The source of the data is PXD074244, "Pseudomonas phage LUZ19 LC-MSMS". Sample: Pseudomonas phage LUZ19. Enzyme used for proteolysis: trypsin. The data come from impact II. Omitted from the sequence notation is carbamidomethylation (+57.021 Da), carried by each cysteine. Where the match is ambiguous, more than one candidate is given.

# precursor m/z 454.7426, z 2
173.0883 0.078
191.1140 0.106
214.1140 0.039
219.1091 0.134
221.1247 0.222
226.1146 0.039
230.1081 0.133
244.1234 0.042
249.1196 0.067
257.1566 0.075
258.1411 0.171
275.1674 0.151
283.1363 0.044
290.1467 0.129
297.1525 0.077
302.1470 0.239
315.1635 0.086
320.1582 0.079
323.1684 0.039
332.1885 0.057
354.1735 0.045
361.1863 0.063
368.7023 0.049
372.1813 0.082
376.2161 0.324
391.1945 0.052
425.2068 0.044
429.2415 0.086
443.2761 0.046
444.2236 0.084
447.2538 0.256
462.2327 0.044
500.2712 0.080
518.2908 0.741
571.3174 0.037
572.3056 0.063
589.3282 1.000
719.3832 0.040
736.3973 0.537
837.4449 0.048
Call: ATFAAATQK
Certainty: very strong
Elemental formula: C40H65N11O13 | Monoisotopic mass: 907.4763 Da | Mass error: -6.2 ppm | Cleavages seen: 7 of 8 | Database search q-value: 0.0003 | Residues whose order the peaks leave open: Q8-K9
Fragment ions: y2 (275.1674); y3 (376.2161); y4 (447.2538); y5 (518.2908); y6 (589.3282); y7 (736.3973); y7^2 (368.7023); y8 (837.4449); b3 (320.1582); b4 (391.1945); b5 (462.2327); y2-NH3 (258.1411); y4-H2O (429.2415); y6-H2O (571.3174); y6-NH3 (572.3056); b3-H2O (302.1470); b5-H2O (444.2236); int FAA (290.1467); int AAAT (315.1635); int FAAA (361.1863)